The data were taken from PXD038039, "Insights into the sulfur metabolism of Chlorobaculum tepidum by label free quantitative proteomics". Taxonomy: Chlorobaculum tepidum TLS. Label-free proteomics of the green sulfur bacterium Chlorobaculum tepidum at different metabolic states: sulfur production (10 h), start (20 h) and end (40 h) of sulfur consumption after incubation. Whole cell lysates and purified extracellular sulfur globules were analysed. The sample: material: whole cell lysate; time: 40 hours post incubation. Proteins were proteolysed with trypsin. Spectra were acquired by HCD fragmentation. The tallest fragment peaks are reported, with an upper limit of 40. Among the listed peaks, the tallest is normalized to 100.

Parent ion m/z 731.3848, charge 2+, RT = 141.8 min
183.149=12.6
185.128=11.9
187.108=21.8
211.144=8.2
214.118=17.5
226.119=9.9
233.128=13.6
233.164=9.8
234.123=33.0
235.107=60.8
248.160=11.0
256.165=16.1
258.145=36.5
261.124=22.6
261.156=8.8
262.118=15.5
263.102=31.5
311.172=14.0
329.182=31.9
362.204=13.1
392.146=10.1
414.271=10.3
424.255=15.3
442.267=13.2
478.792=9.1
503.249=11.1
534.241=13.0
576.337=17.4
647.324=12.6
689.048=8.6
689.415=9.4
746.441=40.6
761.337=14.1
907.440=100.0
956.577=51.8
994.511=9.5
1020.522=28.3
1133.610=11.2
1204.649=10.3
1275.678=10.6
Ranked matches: {"DFENPLGLTINTK": "99%"}
Calculated mass: 1460.7511 Da
Intensity explained: 32%
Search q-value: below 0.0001
Protein match: Serine hydroxymethyltransferase (glyA, Q8KC36)
Residues: 243-255
Taxon: Chlorobaculum tepidum
Peak assignments:
a2 235.11
y2 248.16
b2 263.10
y3 362.20
b3 392.15
y9^2+ 478.79
y5 576.34
y6 689.42
y7 746.44
y9 956.58
Another precursor seems to contribute: SVAALIPYIEEEK (2+), giving b2 187.11, b3 258.15, b4 329.18, b5 442.27, y4 534.24, y5 647.32, y7 907.44, y8 1020.52, y9 1133.61, y10 1204.65, y11 1275.68